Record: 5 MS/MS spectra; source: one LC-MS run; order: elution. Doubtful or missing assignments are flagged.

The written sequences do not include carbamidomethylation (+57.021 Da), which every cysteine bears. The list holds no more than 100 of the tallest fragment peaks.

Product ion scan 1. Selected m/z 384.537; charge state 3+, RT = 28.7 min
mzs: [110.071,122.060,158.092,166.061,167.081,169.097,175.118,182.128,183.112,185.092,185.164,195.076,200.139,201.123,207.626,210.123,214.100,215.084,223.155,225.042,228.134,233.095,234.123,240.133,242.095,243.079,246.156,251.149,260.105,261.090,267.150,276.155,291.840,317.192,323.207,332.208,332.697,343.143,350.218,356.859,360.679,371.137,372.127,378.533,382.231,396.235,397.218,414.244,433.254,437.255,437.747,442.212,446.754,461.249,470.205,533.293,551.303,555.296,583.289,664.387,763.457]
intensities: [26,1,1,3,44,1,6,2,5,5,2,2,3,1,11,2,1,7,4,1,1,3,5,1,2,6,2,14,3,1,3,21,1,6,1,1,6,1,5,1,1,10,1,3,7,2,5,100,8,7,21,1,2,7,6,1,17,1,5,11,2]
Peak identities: H immonium (110.07), y1-NH3 (158.09), int. PA (169.10), y1 (175.12), y4 2+ (207.63), int. LH-CO (223.16), int. MQ(deam)-CO (233.10), int. PAA (240.13), b2-H2O (242.10), b2-NH3 (243.08), y2 (246.16), int. LH (251.15), b2 (260.11), int. MQ(deam) (261.09), y5 2+ (276.16), y3 (317.19), y6 2+ (332.70), int. VLH (350.22), b6-H2O 2+ (360.68), b3-H2O (371.14), precursor-H2O 3+ (378.53), y7 2+ (382.23), y4-H2O (396.24), y4-NH3 (397.22), y4 (414.24), y8 2+ (446.75), b4-H2O (470.21), y5 (551.30), b5-H2O (583.29), y6 (664.39), y7 (763.46)
Call: QMQ(deam)VLHPAAR [high]
PTMs: deamidation on Q3 | Chemical formula: C49H82N16O14S | Source protein: T-complex protein 1 subunit delta (CCT4, P50991)

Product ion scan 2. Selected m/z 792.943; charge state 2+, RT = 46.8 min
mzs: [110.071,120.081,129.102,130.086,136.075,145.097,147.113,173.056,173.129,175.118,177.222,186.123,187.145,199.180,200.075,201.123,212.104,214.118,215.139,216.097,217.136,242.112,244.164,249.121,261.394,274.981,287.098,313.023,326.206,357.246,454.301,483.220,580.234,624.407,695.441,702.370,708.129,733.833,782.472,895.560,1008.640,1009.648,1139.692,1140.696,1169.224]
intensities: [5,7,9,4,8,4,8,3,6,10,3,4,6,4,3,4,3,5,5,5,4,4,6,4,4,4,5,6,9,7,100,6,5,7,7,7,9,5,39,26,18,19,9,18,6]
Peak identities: y1-H2O (129.10), y1-NH3 (130.09), y1 (147.11), int. IS-CO (173.13), int. IS (201.12), int. TN (216.10), b3-H2O (242.11), y3 (357.25), y4 (454.30), y6 (624.41), y7 (695.44), y8 (782.47), y9 (895.56), y10 (1008.64), y10 iso1 (1009.65), y11 (1139.69), y11 iso1 (1140.70)
Call: ASTNAMLISAGLPPLK via the M+1 peak [high]
PTMs: none | Chemical formula: C70H122N18O21S | Source protein: ATP-dependent RNA helicase DHX15 (DHX15, O43143)

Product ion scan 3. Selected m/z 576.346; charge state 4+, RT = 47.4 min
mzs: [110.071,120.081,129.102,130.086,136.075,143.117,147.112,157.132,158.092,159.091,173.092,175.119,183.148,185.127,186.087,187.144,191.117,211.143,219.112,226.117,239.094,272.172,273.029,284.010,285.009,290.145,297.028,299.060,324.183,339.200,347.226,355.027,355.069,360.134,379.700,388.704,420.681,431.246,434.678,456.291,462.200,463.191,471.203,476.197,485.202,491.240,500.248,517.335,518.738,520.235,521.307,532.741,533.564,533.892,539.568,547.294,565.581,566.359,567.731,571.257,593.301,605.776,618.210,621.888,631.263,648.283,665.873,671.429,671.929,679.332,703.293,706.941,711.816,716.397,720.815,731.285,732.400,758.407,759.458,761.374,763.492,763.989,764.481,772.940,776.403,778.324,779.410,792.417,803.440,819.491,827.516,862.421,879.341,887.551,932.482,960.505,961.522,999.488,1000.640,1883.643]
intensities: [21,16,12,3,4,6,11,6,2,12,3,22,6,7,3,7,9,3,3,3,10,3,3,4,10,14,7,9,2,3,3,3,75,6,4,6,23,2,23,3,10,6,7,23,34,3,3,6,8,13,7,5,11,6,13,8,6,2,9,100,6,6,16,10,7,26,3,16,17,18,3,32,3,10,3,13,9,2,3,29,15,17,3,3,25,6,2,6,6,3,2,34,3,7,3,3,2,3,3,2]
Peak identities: F immonium (120.08), y1-H2O (129.10), y1-NH3 (130.09), y1 (147.11), a2 (191.12), b2 (219.11), y3 (347.23), b7-H2O 2+ (379.70), b7 2+ (388.70), y5 (517.34), b5 (547.29), y11 2+ (621.89), y12 2+ (671.43), y12 2+ iso1 (671.93), y13 2+ (706.94), y7 (759.46), y14 2+ (763.49), y14 2+ iso1 (763.99), b7 (776.40), y15 2+ (827.52), y8 (887.55), y9 (1000.64)
Call: AFRTATQLAVNKIKEIAVTVK via the M+1 peak [high]
PTMs: none | Chemical formula: C104H181N29O29 | Source protein: T-complex protein 1 subunit eta (CCT7, Q99832)

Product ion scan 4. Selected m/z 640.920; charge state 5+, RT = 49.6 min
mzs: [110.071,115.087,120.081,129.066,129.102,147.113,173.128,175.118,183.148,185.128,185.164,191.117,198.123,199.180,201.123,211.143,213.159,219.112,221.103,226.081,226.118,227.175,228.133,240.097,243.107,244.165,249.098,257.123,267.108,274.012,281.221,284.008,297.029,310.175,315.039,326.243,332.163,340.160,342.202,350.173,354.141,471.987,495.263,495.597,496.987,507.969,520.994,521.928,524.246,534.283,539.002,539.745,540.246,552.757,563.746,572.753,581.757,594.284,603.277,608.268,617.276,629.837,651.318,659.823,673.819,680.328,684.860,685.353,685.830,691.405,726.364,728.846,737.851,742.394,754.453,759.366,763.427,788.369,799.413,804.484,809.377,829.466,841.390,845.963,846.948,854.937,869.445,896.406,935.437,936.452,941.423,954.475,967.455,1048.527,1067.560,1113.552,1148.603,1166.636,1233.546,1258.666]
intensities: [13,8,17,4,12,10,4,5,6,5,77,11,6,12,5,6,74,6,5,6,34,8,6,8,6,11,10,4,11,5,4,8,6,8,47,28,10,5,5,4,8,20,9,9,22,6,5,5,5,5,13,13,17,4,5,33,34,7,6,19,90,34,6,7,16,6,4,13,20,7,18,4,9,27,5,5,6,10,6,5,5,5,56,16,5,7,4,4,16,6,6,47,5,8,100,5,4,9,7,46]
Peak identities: H immonium (110.07), F immonium (120.08), y1-H2O (129.10), y1 (147.11), b2-H2O (249.10), b2 (267.11), int. QNP (340.16), b3 (354.14), y12 3+ (495.26), y12 3+ iso1 (495.60), b10 2+ (524.25), b11-H2O 2+ (572.75), b11 2+ (581.76), b12-H2O 2+ (608.27), b12 2+ (617.28), y10 2+ (629.84), y5 (651.32), b13 2+ (673.82), b19 3+ (680.33), y11-H2O 2+ (684.86), y11-NH3 2+ (685.35), b14-H2O 2+ (728.85), b14 2+ (737.85), y12 2+ (742.39), y6 (788.37), y13 2+ (799.41), y14-NH3 2+ (854.94), y7 (935.44), y8 (1048.53), b12 (1233.55), y10 (1258.67)
Call: EHSSLGHADLDALQQNPQPLIFHMEMLK via the M+1 peak [high]
PTMs: none | Chemical formula: C140H219N39O43S2 | Source protein: AH receptor-interacting protein (AIP, O00170)

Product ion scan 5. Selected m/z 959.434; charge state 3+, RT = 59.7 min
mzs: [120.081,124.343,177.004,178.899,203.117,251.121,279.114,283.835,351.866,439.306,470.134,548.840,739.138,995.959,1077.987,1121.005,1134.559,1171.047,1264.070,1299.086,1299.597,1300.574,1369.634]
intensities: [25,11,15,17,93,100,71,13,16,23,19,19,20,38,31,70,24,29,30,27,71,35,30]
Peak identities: F immonium (120.08), a2 (251.12), b2 (279.11), y15 2+ (995.96), y17 2+ (1121.01), y21 2+ (1299.09), y21 2+ iso1 (1299.60)
Call: FMAGEVSYGSWYQHVQEWWELSR via the M+1 peak [low]

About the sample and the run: Sample origin: Homo sapiens. Peptides were generated by digestion with trypsin. Fragmentation technique: HCD.